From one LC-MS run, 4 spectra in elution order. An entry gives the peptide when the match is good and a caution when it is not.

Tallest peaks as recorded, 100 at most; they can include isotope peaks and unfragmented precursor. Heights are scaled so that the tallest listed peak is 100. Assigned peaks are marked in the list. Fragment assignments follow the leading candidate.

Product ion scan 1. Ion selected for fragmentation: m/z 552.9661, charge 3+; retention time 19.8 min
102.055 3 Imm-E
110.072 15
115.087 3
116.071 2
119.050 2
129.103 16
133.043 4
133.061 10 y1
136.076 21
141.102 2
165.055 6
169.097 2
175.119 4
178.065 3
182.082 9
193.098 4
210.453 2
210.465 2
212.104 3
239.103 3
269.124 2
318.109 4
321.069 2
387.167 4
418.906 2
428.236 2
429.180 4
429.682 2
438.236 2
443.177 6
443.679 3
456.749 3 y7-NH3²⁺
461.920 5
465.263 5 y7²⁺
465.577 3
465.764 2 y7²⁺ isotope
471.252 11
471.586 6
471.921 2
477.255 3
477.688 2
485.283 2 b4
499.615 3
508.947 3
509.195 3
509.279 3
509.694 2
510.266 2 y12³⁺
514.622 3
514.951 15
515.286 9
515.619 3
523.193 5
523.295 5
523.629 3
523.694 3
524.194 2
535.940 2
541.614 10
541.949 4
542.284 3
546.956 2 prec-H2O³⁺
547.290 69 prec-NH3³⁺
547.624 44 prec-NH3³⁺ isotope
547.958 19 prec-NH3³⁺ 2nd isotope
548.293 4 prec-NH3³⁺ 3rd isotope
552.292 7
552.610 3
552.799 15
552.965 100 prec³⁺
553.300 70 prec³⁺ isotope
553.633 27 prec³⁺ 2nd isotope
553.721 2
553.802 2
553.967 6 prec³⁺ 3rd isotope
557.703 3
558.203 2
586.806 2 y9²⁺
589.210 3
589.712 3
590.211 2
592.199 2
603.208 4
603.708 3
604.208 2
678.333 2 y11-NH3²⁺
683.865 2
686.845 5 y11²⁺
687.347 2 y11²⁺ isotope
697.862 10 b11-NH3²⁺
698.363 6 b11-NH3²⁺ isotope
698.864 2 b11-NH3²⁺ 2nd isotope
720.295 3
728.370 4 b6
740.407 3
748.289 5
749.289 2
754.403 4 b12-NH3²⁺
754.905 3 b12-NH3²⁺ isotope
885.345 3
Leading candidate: KRAEQDRLREELN, highly likely
Calculated monoisotopic mass: 1655.8703 Da
Precursor error: +3.7 ppm
Observed mass: 1655.876 Da
Residues the ladder does not order: A3-E4, Q5-D6, R7-L12

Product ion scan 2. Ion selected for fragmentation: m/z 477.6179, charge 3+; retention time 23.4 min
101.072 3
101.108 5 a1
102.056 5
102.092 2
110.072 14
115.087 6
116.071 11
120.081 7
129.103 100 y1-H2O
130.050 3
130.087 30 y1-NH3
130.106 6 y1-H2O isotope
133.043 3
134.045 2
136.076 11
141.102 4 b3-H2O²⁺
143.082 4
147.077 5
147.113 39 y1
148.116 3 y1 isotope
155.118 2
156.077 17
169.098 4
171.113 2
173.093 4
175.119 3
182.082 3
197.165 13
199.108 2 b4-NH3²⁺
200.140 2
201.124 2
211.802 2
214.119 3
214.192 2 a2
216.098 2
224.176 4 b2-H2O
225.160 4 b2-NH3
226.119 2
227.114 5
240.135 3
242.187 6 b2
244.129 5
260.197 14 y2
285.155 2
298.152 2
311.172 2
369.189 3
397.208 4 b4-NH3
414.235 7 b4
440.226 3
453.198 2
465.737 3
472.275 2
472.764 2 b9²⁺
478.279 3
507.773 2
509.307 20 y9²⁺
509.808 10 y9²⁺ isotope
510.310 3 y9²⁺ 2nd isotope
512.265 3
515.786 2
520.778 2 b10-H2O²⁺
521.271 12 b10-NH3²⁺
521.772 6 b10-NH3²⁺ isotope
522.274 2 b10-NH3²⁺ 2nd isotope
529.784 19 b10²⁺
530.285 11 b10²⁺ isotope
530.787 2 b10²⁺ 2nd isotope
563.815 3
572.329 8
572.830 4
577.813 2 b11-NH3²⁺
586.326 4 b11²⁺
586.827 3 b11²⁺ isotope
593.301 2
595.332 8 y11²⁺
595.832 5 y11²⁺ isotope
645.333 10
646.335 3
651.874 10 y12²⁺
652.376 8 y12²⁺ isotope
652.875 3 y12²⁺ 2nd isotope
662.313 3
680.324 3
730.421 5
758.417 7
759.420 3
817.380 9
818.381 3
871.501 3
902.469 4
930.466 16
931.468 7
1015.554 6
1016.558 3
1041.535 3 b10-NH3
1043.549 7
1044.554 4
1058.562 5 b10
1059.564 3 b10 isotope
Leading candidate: KLGDTRATTNIIK, almost certain
Calculated monoisotopic mass: 1429.8253 Da
Precursor error: +4.6 ppm
Species: Macrostomum lignano
Observed mass: 1429.832 Da
Residues the ladder does not order: G3-D4, T5-T9

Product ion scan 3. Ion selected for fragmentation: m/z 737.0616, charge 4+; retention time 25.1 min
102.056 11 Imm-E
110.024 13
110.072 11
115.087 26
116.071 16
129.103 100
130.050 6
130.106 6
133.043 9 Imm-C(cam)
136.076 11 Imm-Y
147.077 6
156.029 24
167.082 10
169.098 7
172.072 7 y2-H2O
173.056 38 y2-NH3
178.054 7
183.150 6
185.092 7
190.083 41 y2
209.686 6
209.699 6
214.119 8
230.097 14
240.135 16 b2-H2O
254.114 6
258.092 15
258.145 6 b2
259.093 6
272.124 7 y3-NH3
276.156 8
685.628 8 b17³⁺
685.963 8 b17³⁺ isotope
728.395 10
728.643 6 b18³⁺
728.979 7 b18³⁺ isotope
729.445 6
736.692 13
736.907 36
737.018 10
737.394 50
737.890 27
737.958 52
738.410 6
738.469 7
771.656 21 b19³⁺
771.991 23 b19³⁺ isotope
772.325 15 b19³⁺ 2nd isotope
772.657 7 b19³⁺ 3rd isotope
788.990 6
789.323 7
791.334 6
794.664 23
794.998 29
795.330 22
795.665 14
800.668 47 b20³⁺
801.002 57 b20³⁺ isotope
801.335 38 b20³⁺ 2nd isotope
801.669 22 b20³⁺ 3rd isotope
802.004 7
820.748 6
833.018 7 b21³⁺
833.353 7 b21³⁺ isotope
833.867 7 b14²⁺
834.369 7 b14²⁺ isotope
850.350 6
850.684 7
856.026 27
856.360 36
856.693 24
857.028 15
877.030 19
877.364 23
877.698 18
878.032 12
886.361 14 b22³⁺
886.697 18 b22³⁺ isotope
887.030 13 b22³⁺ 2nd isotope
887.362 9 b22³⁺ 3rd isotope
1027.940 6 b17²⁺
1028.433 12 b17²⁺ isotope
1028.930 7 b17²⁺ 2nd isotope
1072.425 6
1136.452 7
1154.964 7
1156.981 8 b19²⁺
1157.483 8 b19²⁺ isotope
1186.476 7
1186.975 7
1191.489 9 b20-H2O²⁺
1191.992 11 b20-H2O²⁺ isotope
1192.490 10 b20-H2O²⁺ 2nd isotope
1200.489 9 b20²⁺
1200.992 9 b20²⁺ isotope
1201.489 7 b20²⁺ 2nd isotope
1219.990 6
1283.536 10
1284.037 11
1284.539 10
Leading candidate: KEGYTGANC(cam)ERERDIC(cam)DEESPC(cam)VNG, highly likely
Calculated monoisotopic mass: 2944.2022 Da
Precursor error: +5.1 ppm
Observed mass: 2944.217 Da
Residues the ladder does not order: K1-E2, G3-D14, I15-D17, N24-G25

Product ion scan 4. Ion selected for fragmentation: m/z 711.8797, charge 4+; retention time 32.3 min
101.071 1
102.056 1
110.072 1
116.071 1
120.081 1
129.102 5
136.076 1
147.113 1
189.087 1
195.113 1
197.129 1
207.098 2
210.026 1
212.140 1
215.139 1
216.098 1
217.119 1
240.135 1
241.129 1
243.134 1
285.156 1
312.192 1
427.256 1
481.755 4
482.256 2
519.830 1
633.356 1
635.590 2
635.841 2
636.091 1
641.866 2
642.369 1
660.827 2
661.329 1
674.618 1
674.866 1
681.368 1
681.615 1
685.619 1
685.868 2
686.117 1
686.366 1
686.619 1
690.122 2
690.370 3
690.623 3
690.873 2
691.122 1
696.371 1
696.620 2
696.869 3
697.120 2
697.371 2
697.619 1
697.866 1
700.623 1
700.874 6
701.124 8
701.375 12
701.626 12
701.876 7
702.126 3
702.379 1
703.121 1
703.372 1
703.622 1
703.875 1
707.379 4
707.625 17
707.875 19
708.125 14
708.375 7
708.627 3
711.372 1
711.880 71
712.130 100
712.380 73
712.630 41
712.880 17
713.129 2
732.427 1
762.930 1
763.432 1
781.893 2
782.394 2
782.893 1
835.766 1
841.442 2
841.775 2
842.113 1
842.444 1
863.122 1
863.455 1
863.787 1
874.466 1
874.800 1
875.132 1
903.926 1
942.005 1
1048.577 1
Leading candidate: no confident match
Observed mass: 2843.490 Da

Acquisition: In terms of species, the sample is from Macrostomum lignano. Recorded for this sample: strain: DV1; material: tail tissue; extract: deglycosylated. Proteins were digested with Lys-N. The fragmentation method was HCD, and the measurements were made on Q Exactive.